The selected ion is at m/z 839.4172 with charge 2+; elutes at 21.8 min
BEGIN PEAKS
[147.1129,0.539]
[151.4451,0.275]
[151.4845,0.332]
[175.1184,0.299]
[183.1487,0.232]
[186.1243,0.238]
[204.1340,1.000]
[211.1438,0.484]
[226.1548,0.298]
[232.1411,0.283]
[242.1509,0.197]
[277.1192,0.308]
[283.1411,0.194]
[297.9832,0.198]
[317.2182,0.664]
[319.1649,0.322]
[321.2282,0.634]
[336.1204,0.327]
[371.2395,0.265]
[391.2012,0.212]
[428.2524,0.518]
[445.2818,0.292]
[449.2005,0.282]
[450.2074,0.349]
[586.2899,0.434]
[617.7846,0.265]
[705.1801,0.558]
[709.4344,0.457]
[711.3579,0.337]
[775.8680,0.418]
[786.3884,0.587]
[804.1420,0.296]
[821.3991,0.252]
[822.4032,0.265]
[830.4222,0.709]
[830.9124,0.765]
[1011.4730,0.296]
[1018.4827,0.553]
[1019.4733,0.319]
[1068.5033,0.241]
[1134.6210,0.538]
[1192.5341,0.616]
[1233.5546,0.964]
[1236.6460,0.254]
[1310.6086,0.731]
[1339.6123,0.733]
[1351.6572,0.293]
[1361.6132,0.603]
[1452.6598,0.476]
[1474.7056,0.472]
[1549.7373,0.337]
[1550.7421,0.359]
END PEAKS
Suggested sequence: KPLFC(pam)GNSEADQLGK - 0.90
PTMs: propionamide on C5
Formula: C72H116N20O24S
Monoisotopic mass: 1676.8192 Da
Cleavages seen: 9 of 14
Protein match: Cyclin-dependent kinase 4 (CDK4, P11802)
Residues: 211-225
Order not fixed by the main ion series: G6-D11
Annotation:
y1	147.11
y2	204.13
y3	317.22
y4	445.28
y10	1018.48
y11	1192.53
y12	1339.61
y13	1452.66
y14	1549.74
b2	226.15
b11	1233.55
b12	1361.61
b13	1474.71
y2-H2O	186.12
y4-NH3	428.25
b3-H2O	321.23
prec-H2O++	830.42
prec-NH3++	830.91
internal PL-CO	183.15
internal PL	211.14
internal QL	242.15
y14 13C	1550.74

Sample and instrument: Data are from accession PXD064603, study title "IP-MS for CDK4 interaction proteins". Sample organism: Homo sapiens. Flag immunoprecipitation-mass spectrometry was used to find proteins that interact with CDK4, seeking deubiquitinases that control CDK4 stability. HEK-293T cells were transfected with Flag-tagged CDK4 or an empty Flag vector and the anti-Flag pull-downs were compared. The sample: strain: HEK-293T; material: cells; genotype: Flag-CDK4 overexpression; treatment: anti-Flag immunoprecipitation; time: 48 h after transfection; extract: Flag M2-agarose pull-down, SDS-PAGE. The peptides come from proteins digested with trypsin. Instrument: Orbitrap Fusion Lumos (fragmentation by HCD).